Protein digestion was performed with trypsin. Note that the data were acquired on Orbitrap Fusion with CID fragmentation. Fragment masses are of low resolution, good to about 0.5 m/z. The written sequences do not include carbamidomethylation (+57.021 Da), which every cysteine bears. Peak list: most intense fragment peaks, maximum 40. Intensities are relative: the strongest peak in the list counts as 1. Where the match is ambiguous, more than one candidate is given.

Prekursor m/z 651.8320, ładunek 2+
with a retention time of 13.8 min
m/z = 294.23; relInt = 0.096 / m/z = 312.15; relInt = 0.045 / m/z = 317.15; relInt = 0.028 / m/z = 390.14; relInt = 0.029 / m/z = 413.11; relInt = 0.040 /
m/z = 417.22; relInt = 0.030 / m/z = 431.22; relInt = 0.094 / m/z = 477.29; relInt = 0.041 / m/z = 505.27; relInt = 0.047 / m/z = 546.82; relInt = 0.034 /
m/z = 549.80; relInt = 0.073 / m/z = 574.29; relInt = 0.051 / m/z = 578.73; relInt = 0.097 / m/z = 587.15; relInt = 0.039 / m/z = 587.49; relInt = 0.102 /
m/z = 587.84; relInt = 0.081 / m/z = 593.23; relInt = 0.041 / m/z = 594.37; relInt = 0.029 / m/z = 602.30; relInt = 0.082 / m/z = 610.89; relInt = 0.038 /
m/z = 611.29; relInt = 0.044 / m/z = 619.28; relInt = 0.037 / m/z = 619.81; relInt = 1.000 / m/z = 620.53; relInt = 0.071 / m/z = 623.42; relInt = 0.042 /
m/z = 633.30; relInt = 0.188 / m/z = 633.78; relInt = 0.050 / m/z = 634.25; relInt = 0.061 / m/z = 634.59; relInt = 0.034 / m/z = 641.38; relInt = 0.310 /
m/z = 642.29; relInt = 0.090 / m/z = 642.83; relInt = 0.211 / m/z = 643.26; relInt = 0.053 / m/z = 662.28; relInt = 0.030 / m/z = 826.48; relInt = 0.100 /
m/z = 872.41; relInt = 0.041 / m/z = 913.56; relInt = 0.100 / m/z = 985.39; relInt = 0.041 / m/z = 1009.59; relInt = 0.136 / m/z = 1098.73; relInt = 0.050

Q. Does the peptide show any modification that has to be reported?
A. Yes. On the peptide: oxidation on M2.

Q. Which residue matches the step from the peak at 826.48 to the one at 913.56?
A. Observed 87.08, residue mass 87.03, matched to serine (S).

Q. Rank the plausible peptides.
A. GM[+15.9949]GQSGKPLHFK, probability 99%

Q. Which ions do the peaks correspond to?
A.
294.23 y2
390.14 b4
431.22 y3
477.29 b5
549.80 y10 2+
578.73 b11 2+
641.38 y5
642.29 y5 13C
642.83 prec-H2O 2+
662.28 b7
826.48 y7
872.41 b9
913.56 y8
1009.59 b10
1098.73 y10

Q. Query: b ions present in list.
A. b4, b5, b7, b9, b10 and b11.

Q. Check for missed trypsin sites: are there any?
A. It has none.

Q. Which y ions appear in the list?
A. y2, y3, y5, y7, y8 and y10.